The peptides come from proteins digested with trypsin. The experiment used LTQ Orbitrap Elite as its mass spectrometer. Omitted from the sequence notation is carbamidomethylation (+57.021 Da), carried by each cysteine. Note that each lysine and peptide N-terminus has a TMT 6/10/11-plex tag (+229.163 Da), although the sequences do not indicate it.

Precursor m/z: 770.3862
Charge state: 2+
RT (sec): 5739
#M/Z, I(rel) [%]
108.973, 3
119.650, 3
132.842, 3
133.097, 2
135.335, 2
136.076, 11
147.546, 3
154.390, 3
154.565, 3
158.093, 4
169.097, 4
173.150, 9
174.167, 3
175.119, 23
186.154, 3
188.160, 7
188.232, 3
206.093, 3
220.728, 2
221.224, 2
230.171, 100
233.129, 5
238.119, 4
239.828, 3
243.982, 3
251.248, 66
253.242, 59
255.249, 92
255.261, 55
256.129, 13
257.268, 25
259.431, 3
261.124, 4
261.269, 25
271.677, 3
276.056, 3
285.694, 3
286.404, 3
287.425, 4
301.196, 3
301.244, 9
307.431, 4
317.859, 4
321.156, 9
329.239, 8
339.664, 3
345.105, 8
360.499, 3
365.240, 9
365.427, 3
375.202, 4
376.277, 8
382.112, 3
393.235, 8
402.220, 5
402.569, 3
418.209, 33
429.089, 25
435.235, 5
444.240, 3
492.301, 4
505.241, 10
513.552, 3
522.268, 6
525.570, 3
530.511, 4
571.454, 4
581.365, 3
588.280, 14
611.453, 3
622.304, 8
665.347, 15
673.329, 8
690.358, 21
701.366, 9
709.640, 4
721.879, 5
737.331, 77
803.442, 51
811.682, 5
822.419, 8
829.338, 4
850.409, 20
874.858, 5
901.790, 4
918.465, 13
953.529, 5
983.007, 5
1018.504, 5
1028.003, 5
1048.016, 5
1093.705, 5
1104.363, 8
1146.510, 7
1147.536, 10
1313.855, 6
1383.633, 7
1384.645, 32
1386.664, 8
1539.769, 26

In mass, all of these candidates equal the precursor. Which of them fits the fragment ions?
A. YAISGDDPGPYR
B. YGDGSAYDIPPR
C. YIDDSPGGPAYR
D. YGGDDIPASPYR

Option D: YGGDDIPASPYR. How many b and y ions does each candidate match? 4 for A, 5 for B, 3 for C and 13 for D.

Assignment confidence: 99%
Peaks accounted for:
m/z 136.076: imm. Y
m/z 158.093: y1-NH3+
m/z 175.119: y1+
m/z 230.171: whole tag
m/z 238.119: int(PAS-H2O)
m/z 256.129: int(PAS)
m/z 321.156: y2-NH3+
m/z 345.105: int(GGDD)
m/z 365.240: a1+
m/z 393.235: b1+
m/z 402.220: y7++
m/z 418.209: y3-NH3+
m/z 435.235: y3+
m/z 505.241: y4-NH3+
m/z 522.268: y4+
m/z 622.304: b4+
m/z 673.329: y6-NH3+
m/z 690.358: y6+
m/z 737.331: b5+
m/z 803.442: y7+
m/z 822.419: a6+
m/z 850.409: b6+
m/z 918.465: y8+
m/z 1018.504: b8+
m/z 1147.536: y11+
m/z 1539.769: precursor+